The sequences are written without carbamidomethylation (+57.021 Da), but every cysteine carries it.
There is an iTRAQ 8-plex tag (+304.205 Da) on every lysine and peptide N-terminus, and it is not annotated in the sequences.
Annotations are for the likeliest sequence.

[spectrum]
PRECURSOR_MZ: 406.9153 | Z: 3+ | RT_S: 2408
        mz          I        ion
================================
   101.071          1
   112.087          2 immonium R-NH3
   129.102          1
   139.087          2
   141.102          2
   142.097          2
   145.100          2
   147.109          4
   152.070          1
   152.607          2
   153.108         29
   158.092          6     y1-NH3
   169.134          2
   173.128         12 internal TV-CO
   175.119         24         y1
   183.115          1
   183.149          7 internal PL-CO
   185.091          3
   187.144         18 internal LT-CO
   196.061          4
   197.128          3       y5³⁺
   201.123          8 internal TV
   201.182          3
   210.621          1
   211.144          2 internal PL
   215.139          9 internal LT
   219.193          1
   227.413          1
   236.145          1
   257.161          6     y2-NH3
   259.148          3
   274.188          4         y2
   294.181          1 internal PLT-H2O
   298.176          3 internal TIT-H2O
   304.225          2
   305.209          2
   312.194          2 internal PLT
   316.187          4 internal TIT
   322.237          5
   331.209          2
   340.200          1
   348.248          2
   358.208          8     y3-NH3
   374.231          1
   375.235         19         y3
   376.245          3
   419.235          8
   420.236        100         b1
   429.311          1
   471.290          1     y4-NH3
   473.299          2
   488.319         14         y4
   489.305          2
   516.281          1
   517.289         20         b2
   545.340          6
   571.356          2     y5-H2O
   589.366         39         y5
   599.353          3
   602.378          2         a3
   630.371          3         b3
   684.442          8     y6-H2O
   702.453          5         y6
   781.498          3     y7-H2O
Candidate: DPLTITVR
Reliability: 0.99
Also possible: nothing close
Modifications: only the fixed ones; Monoisotopic mass: 1217.7286 Da; Intensity explained: 75%; Cleavages seen: 7 of 7; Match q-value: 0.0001; Residues whose order the peaks leave open: none

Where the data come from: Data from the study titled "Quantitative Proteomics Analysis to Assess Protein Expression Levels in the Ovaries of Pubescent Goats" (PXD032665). This sample is of Capra hircus origin. The sample: strain: Anhui white goat; material: ovary; itraq mix: prepubertal and pubertal ovaries. Enzyme used for proteolysis: trypsin. Acquisition instrument: Q Exactive HF.